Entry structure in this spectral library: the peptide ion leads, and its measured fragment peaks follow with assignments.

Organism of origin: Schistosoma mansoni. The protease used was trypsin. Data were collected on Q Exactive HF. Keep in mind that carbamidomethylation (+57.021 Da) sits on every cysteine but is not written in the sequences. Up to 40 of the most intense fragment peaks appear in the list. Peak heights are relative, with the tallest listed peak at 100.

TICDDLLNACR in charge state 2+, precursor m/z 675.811
[101.071, 6]; [110.072, 7]; [120.081, 14]; [128.121, 5]; [129.102, 13]
[133.043, 15] immonium C(cam); [136.076, 32]; [147.112, 8]; [161.092, 4]; [175.118, 13] y1
[187.144, 63] a2; [215.140, 8] b2; [240.134, 5]; [270.685, 4]; [303.363, 5]
[335.149, 5] y2; [351.753, 4]; [391.091, 7] internal CDD; [393.299, 4]; [393.360, 10]
[393.403, 16]; [393.432, 11]; [393.454, 4]; [406.187, 5] y3; [457.446, 4]
[481.268, 6]; [481.624, 4]; [481.667, 5]; [520.229, 17] y4; [539.252, 5]
[563.252, 6]; [571.599, 5]; [633.315, 22] y5; [639.805, 5]; [719.724, 5]
[746.398, 27] y6; [861.424, 9] y7; [976.450, 25] y8; [1079.591, 8]; [1136.481, 100] y9
How sure: 0.99

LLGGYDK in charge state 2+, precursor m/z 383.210
[56.050, 4]; [60.045, 5]; [69.071, 4]; [72.081, 48]; [74.061, 6]
[80.607, 3]; [80.610, 4]; [84.045, 5]; [84.081, 16] immonium K-NH3; [86.097, 100] immonium L/I
[102.055, 3]; [104.053, 2]; [109.102, 7]; [110.071, 10]; [120.081, 39]
[129.102, 18] y1-H2O; [130.086, 4] y1-NH3; [136.075, 18] immonium Y; [139.124, 16]; [147.113, 6] y1
[155.118, 6]; [158.092, 4]; [175.119, 11]; [199.180, 12] a2; [246.156, 10]
[247.108, 9]; [250.119, 3]; [252.109, 3]; [262.140, 8] y2; [272.171, 7]
[278.112, 2] internal GGY; [289.162, 4]; [359.240, 8]; [389.250, 2]; [402.245, 10]
[474.267, 15]; [481.162, 5]; [522.219, 5] y5-NH3; [539.247, 7] y5; [549.314, 19]
How sure: 0.95

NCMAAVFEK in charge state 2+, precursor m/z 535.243
[79.845, 6]; [84.045, 19] immonium E-H2O; [84.081, 33] immonium K-NH3; [86.097, 100]; [87.055, 9] a1
[88.963, 7]; [102.055, 7] immonium E; [104.053, 6] immonium M; [110.071, 11]; [112.593, 6]
[120.081, 28] immonium F; [129.102, 68] y1-H2O; [130.086, 7] y1-NH3; [132.076, 28]; [136.075, 73]
[143.118, 6]; [147.112, 30] y1; [175.119, 18]; [251.101, 11]; [258.144, 7] y2-H2O
[274.122, 6] internal MAA; [275.080, 12] b2; [303.365, 7]; [353.179, 6]; [401.584, 6]
[401.610, 8]; [401.668, 7]; [401.701, 6]; [401.826, 9]; [423.222, 11] y3
[428.261, 8]; [443.333, 6]; [480.214, 8]; [555.171, 6]; [579.607, 7]
[606.369, 7]; [664.366, 32] y6; [758.262, 8]; [795.401, 17] y7; [920.092, 9]
How sure: 0.99

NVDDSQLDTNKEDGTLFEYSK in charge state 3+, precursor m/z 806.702
[169.094, 18]; [175.118, 5]; [186.123, 100] a2; [187.107, 4]; [213.159, 5]
[214.118, 16] b2; [216.134, 5] y2-H2O; [231.061, 6] internal DD; [234.144, 21] y2; [277.117, 5] internal FE
[318.093, 4] internal DDS; [397.207, 25] y3; [428.141, 6]; [431.186, 10]; [446.151, 6] internal DDSQ
[453.208, 4]; [508.240, 5] y4-H2O; [526.250, 19] y4; [559.234, 3]; [566.291, 4]
[673.317, 23] y5; [691.431, 21]; [734.325, 5]; [786.408, 10] y6; [847.406, 7]
[944.470, 37] y8; [960.488, 8]; [1031.535, 11]; [1059.499, 23] y9; [1170.529, 5] y10-H2O
[1173.477, 8]; [1188.533, 25] y10; [1316.628, 5] y11; [1430.676, 5] y12; [1531.724, 8] y13
[1605.854, 4]; [1606.444, 4]; [1629.737, 5] y14-NH3; [1646.738, 9] y14; [2204.971, 20] y19
How sure: 0.99